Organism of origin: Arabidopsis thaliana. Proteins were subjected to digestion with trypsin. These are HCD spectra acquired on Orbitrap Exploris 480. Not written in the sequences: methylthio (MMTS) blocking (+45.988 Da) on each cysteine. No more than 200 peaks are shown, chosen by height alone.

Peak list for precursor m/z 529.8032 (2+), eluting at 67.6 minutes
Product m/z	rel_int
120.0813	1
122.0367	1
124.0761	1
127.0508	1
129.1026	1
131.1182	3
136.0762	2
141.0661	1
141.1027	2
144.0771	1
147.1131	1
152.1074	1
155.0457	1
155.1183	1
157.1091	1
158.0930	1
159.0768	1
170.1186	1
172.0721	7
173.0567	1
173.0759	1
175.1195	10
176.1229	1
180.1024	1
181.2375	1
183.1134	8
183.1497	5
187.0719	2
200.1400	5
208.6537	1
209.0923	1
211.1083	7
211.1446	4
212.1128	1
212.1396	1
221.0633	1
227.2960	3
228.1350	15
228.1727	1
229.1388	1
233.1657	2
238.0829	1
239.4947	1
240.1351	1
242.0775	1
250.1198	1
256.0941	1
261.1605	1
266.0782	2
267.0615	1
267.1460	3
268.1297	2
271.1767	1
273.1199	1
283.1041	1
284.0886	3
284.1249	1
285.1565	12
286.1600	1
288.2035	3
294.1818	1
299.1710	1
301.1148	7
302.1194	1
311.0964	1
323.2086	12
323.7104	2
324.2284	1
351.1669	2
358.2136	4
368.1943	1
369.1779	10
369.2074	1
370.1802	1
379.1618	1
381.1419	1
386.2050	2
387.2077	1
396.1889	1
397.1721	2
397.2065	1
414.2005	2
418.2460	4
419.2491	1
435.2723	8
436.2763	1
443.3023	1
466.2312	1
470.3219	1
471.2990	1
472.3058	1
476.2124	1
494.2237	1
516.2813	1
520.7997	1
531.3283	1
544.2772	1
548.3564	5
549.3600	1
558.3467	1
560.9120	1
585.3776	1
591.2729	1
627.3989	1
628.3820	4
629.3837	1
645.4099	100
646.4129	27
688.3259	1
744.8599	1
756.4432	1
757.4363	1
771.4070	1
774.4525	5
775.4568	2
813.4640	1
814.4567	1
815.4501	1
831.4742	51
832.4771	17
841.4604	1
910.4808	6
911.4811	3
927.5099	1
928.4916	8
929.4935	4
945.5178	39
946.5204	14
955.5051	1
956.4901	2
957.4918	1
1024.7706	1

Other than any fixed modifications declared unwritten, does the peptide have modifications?
None to report.

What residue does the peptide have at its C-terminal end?
R = arginine.

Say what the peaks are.
175.1195 y(1)
288.2035 y(2)
435.2723 y(3)
548.3564 y(4)
645.4099 y(5)
323.2086 y(5)++
774.4525 y(6)
831.4742 y(7)
945.5178 y(8)
228.1350 b(2)
285.1565 b(3)
414.2005 b(4)
771.4070 b(7)
157.1091 y(1)-H2O
158.0930 y(1)-NH3
271.1767 y(2)-NH3
418.2460 y(3)-NH3
628.3820 y(5)-NH3
756.4432 y(6)-H2O
813.4640 y(7)-H2O
927.5099 y(8)-H2O
928.4916 y(8)-NH3
211.1083 b(2)-NH3
267.1460 b(3)-H2O
268.1297 b(3)-NH3
396.1889 b(4)-H2O
397.1721 b(4)-NH3
494.2237 b(5)-NH3
200.1400 a(2)
386.2050 a(4)
520.7997 prec-H2O++
144.0771 NG-CO internal
159.0768 GE-CO internal
172.0721 NG internal
183.1497 PI-CO internal
187.0719 GE internal
211.1446 PI internal
233.1657 IF-CO internal
261.1605 IF internal
283.1041 NGE-H2O internal
284.1249 GEP internal
301.1148 NGE internal
358.2136 PIF internal
397.2065 GEPI internal
471.2990 PIFI internal
120.0813 immonium F
173.0759 NG internal isotope
176.1229 y(1) isotope
212.1128 b(2)-NH3 isotope
229.1388 b(2) isotope
286.1600 b(3) isotope
302.1194 NGE internal isotope
323.7104 y(5)++ isotope
387.2077 a(4) isotope
419.2491 y(3)-NH3 isotope
436.2763 y(3) isotope
472.3058 PIFI internal isotope
549.3600 y(4) isotope
629.3837 y(5)-NH3 isotope
646.4129 y(5) isotope
775.4568 y(6) isotope
832.4771 y(7) isotope
929.4935 y(8)-NH3 isotope
946.5204 y(8) isotope

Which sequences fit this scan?
INGEPIFIR
Conf.: 0.99

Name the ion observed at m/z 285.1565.
That peak, m/z 285.1565, is b(3): the first 3 residues (ING), charge 1+.